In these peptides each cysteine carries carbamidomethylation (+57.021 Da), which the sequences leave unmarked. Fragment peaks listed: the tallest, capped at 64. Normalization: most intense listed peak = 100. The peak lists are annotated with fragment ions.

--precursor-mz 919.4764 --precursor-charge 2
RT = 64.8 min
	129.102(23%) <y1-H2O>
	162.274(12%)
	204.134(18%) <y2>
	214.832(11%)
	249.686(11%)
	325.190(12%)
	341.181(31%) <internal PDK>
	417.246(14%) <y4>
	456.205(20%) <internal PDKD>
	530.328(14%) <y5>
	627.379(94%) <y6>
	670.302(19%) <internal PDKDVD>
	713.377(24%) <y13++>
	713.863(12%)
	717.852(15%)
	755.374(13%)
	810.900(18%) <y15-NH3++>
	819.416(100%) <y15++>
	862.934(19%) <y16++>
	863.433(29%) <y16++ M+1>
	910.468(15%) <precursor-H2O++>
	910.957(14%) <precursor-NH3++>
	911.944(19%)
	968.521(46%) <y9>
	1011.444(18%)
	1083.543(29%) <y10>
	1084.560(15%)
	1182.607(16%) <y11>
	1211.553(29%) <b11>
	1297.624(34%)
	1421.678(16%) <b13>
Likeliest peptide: ISPDKDVDGFHPLNVGK
Reliability: firm, 99%
Alternative assignments: none in contention
Formula: C82H128N22O26
Mass error: +0.7 ppm
Bonds covered: 10 of 16
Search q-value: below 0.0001
Protein's organism: Bacillus atrophaeus

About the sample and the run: The sample was taken from Bacillus atrophaeus ATCC 9372. Sample conditions: strain: ATCC 9372; material: spores; extract: SDS-PAGE single band, trypsin digest. Digestion protease: trypsin. Instrument used: Q Exactive HF.